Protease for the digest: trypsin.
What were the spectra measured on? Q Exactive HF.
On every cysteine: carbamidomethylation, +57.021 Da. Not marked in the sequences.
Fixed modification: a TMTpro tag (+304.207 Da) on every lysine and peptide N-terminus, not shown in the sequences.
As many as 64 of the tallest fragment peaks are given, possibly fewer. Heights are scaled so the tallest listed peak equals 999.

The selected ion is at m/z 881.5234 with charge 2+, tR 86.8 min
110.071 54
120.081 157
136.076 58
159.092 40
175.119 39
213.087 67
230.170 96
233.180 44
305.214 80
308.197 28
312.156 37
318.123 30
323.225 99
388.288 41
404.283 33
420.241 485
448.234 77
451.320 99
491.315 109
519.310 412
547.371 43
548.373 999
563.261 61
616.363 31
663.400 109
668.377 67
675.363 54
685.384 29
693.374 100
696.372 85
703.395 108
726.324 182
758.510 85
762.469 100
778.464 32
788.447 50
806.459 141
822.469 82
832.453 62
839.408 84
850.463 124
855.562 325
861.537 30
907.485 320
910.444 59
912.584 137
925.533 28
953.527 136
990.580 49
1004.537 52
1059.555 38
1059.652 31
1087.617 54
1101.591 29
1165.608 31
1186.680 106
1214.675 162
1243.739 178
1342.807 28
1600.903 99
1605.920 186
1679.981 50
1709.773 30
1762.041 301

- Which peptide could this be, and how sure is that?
  DVPSFGPPIPK
ID confidence: 0.99

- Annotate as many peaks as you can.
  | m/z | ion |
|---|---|
| 451.320 | y1 |
| 548.373 | y2 |
| 758.510 | y4 |
| 855.562 | y5 |
| 912.584 | y6 |
| 1059.652 | y7 |
| 1243.739 | y9 |
| 1342.807 | y10 |
| 420.241 | b1 |
| 519.310 | b2 |
| 616.363 | b3 |
| 703.395 | b4 |
| 850.463 | b5 |
| 907.485 | b6 |
| 1004.537 | b7 |
| 1101.591 | b8 |
| 1214.675 | b9 |
| 685.384 | b4-H2O |
| 832.453 | b5-H2O |
| 491.315 | a2 |
| 822.469 | a5 |
| 1186.680 | a9 |
| 1762.041 | precursor |
| 308.197 | internal PPI |
| 120.081 | F immonium |
| 305.214 | tag ion |

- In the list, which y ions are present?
  y1, y2, y4, y5, y6, y7, y9 and y10.

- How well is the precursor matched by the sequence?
  By calculation the m/z is 881.5234, which means an error of 0.0 ppm.

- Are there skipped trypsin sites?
  Count: 0.

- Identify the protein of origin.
  Signal-induced proliferation-associated 1-like protein 1 (Sipa1l1, O35412), residues 799 to 809; it is shared, with other genes numbering 1.